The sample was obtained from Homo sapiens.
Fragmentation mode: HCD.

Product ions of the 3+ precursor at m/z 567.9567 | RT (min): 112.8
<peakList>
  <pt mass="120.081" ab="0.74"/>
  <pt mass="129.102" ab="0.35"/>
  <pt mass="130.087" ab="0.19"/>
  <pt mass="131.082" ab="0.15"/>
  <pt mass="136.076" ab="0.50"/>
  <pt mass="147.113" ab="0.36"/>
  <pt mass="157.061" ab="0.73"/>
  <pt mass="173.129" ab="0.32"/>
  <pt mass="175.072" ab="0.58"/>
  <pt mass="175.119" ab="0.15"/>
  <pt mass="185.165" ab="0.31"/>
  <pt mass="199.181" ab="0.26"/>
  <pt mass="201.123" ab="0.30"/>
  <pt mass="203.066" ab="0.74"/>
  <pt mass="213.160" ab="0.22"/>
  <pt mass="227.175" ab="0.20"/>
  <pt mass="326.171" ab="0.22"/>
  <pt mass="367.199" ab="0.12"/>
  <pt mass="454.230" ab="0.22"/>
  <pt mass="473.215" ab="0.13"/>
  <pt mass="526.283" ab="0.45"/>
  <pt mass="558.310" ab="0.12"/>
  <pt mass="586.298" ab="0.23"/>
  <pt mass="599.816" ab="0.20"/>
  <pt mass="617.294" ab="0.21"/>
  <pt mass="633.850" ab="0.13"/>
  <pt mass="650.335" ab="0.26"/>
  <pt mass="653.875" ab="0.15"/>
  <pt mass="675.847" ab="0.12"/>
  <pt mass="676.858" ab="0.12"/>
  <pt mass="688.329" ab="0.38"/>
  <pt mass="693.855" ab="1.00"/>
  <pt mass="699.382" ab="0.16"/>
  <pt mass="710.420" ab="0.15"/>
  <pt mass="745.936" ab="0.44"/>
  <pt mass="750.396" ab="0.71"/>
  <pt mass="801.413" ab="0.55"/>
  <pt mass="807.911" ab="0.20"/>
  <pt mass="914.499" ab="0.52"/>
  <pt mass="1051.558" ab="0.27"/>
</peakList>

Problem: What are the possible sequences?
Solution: SDLSTFHLLAYSGYK 99%

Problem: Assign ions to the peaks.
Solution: 120.081: immonium F; 129.102: y(1)-H2O; 130.087: y(1)-NH3; 136.076: immonium Y; 147.113: y(1); 173.129: int. LS-CO; 175.072: a(2); 199.181: int. LL-CO; 201.123: int. LS; 203.066: b(2); 227.175: int. LL; 367.199: y(3); 454.230: y(4); 473.215: int. STFH; 526.283: y(9) 2+; 599.816: y(10) 2+; 617.294: y(5); 650.335: y(11) 2+; 688.329: y(6); 693.855: y(12) 2+; 750.396: y(13) 2+; 801.413: y(7); 807.911: y(14) 2+; 914.499: y(8); 1051.558: y(9)

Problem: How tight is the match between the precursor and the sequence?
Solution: m/z calculated: 567.9543. Resulting error: +4.3 ppm.